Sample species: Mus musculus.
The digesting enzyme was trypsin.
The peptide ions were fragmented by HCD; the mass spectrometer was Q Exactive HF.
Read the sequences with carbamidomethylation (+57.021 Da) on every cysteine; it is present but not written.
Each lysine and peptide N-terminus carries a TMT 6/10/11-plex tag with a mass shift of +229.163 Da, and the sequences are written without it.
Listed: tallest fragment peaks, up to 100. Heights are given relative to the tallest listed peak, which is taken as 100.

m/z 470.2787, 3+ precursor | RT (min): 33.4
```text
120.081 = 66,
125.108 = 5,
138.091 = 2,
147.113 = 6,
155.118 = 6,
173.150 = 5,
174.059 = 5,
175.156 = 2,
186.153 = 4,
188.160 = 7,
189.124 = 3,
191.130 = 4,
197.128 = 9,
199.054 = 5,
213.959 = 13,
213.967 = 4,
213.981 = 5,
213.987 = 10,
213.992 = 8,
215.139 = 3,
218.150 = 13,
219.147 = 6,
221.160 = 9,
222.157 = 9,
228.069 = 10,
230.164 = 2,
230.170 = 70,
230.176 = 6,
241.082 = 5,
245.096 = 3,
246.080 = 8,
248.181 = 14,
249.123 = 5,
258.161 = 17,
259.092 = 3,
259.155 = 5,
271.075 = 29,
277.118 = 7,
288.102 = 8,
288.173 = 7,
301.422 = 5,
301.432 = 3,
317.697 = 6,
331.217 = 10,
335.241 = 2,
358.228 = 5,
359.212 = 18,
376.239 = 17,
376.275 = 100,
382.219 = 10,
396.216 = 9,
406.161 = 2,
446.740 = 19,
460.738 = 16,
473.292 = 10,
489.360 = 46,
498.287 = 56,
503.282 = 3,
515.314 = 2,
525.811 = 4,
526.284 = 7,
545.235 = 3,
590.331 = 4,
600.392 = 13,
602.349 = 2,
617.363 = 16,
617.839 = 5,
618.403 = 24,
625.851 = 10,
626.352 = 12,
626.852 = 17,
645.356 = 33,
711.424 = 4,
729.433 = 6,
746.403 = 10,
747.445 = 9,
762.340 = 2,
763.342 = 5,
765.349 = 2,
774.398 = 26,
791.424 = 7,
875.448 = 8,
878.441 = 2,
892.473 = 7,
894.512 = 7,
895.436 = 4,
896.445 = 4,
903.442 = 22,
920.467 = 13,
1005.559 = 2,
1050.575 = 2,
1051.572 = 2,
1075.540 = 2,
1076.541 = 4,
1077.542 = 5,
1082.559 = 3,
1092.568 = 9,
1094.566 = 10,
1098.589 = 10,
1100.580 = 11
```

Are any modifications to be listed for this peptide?
No, nothing to report.

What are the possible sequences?
ERFEEIK
Assignment confidence: 99%

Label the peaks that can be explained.
120.081	imm. F
230.170	tag ion
241.082	internal-EE-H2O
249.123	internal-FE-CO
258.161	b2++
259.092	internal-EE
277.118	internal-FE
331.217	a1
359.212	b1
376.275	y1
396.216	b4++
406.161	internal-FEE
460.738	b5++
489.360	y2
498.287	b2-NH3
515.314	b2
525.811	y6++
600.392	y3-H2O
618.403	y3
645.356	b3-NH3
729.433	y4-H2O
747.445	y4
774.398	b4-NH3
791.424	b4
892.473	a5
894.512	y5
903.442	b5-NH3
920.467	b5